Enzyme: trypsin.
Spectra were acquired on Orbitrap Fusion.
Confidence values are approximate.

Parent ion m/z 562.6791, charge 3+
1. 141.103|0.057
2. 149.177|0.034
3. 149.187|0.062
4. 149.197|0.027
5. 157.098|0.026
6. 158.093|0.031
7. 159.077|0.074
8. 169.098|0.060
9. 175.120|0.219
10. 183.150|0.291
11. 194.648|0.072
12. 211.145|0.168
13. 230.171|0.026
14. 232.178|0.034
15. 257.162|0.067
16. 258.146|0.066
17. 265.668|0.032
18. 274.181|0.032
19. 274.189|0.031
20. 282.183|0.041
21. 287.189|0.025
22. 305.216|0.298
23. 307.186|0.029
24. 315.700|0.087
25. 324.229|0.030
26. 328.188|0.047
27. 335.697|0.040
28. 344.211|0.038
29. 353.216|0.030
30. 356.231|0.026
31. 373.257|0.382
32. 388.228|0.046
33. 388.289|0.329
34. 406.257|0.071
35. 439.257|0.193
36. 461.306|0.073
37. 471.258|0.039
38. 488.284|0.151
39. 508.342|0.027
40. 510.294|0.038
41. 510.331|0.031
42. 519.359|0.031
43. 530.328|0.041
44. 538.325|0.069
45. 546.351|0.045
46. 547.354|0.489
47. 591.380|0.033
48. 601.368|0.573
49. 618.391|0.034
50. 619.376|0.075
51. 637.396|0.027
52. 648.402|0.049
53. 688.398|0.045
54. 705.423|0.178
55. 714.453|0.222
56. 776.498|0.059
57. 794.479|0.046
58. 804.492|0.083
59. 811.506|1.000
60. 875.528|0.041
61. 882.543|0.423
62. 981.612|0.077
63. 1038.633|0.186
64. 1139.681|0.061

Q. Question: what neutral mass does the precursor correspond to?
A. 1685.015 Da, found by subtracting 1.00728 from the m/z and multiplying the difference by 3.

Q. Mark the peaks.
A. 141.103 internal AP-CO; 157.098 internal GV; 158.093 y1-NH3; 159.077 internal TG; 169.098 internal AP; 175.120 y1; 183.150 internal PI-CO; 211.145 internal PI; 257.162 y2-NH3; 258.146 internal TGV; 265.668 b2-NH3(2+); 274.181 b2(2+); 274.189 y2; 282.183 internal API; 305.216 tag ion; 315.700 b3-H2O(2+); 324.229 internal PII; 328.188 internal IDV; 344.211 b4-H2O(2+); 353.216 b4(2+); 356.231 y3-NH3; 373.257 y3; 406.257 y7(2+); 439.257 internal PIID; 471.258 y4-NH3; 488.284 y4; 519.359 a2; 530.328 b2-NH3; 538.325 internal PIIDV; 547.354 b2; 591.380 internal K[TMTpro]TG; 601.368 y5; 637.396 internal PIIDVV; 648.402 b3; 688.398 b4-NH3; 705.423 b4; 714.453 y6; 776.498 a5; 794.479 y7-NH3; 804.492 b5; 811.506 y7; 875.528 b6; 882.543 y8; 981.612 y9; 1038.633 y10; 1139.681 y11

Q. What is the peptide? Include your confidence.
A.
1) NK[TMTpro]TGVAPIIDVVR, very strong

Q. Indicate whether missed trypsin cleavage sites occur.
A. The number of missed sites is 1: after K2.

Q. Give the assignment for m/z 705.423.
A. m/z: 705.423 | Ion: b4 | Description: the first 4 residues (NKTG), charge 1+

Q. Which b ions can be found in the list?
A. b2, b3, b4, b5 and b6.